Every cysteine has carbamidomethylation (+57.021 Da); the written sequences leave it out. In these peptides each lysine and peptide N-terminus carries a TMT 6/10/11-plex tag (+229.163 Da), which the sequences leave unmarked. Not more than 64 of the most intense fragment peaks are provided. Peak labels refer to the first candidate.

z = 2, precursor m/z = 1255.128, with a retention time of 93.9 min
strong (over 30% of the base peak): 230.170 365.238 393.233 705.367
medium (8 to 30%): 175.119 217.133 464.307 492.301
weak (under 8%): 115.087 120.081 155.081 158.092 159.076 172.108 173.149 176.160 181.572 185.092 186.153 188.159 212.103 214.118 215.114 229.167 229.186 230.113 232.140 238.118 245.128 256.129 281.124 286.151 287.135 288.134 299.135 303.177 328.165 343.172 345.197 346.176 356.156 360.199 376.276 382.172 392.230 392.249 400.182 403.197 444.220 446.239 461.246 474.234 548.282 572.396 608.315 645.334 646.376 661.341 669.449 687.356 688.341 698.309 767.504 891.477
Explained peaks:
  175.119 y1
  232.140 y2
  303.177 y3
  360.199 y4
  461.246 y5
  608.315 y6
  705.367 y7
  393.233 b1
  492.301 b2
  646.376 b4
  891.477 b7
  158.092 y1-NH3
  215.114 y2-NH3
  286.151 y3-NH3
  343.172 y4-NH3
  444.220 y5-NH3
  687.356 y7-H2O
  688.341 y7-NH3
  365.238 a1
  464.307 a2
  155.081 internal PG
  159.076 internal GT
  185.092 internal PS
  212.103 internal QT-H2O
  217.133 internal PF-CO
  230.113 internal QT
  238.118 internal PGT-H2O
  245.128 internal PF
  256.129 internal PGT
  281.124 internal PSN-H2O
  287.135 internal TGAG
  299.135 internal PSN
  328.165 internal PFT-H2O
  346.176 internal PFT
  356.156 internal GPSN
  400.182 internal PSNT
  403.197 internal PFTG
  474.234 internal PFTGA
  120.081 imm. F
  230.170 intact tag
Assignment: YVPGTSGPSNTVQTADPFTGAGR
Match probability: 0.99
Formula: C106[13C]4H170N29[15N]O37; Intensity explained: 86%; Bond coverage: 11 of 22; Protein: Phospholipase A-2-activating protein (Plaa, P27612); Residues: 477-499; Order taken from the database: P3-G4, T5-G7, P8-D16

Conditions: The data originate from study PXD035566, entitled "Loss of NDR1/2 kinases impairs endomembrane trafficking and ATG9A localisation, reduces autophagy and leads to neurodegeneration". Sample origin: Mus musculus. The sample was digested using trypsin. Acquisition details: instrument Orbitrap Eclipse, fragmentation HCD.